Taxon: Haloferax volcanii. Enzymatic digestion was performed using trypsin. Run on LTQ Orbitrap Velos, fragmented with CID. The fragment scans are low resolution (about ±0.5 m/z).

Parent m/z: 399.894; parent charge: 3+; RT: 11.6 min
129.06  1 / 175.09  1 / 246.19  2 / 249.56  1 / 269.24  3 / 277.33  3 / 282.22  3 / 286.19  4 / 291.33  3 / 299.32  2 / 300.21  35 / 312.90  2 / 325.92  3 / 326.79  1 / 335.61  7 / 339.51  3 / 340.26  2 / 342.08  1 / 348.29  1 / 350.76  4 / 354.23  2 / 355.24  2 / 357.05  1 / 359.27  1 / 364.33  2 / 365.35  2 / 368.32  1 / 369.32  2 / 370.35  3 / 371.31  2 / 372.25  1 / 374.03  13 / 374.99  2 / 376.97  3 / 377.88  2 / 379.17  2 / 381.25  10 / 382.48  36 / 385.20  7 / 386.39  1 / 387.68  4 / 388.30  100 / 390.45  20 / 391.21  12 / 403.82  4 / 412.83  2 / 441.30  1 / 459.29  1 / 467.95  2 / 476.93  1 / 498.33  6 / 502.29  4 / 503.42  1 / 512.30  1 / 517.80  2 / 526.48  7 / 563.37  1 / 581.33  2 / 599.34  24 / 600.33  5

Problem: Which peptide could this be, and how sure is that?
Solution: KGLAQTPQQAR
Confidence in the match: very high, 99%

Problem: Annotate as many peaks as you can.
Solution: b3-NH3+ (282.22), y5++ or b6++ (300.21), y6++ (350.76), b4+ (370.35), y3+ (374.03), y3+ M+1 (374.99), b8++ (412.83), b5+ (498.33), y4+ (502.29), y4+ M+1 (503.42), y5+ or b6+ (599.34)